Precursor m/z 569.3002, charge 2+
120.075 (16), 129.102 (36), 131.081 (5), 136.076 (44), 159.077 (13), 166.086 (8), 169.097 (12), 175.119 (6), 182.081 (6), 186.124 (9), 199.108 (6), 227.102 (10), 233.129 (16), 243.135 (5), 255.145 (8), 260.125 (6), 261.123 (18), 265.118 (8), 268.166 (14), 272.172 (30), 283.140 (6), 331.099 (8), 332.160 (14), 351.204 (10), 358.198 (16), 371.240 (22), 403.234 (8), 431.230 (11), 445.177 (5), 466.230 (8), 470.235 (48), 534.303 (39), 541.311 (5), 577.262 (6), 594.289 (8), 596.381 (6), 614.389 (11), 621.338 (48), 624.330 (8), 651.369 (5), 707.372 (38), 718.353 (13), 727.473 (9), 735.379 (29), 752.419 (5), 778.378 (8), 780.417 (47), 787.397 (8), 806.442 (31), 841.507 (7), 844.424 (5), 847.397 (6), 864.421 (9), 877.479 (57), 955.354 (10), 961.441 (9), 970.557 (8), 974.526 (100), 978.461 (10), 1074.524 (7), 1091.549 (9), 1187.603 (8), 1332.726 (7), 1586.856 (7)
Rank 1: YPAVLQDGKF (confidence 99%)
Molecular formula: C54H80N12O15
Calculated monoisotopic mass: 1136.5866 Da
Matched intensity: 40%
Bond coverage: 9 of 9
From protein: Protein-associating with the carboxyl-terminal domain of ezrin (SCYL3, Q8IZE3)
Residues: 27-36
Protein's organism: Homo sapiens
Residues the ladder does not order: none
Peak assignments:
  136.076 Y immonium
  166.086 y1
  233.129 a2
  261.123 b2
  268.166 int(PAV)
  332.160 b3
  351.204 y3
  403.234 a4
  431.230 b4
  466.230 y4
  577.262 y5-NH3
  594.289 y5
  707.372 y6
  787.397 b7
  806.442 y7
  844.424 b8
  877.479 y8
  974.526 y9

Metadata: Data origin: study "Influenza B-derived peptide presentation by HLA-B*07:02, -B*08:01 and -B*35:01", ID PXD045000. Source organism: Homo sapiens. There was no protease digestion in this experiment. Instrument used: Q Exactive.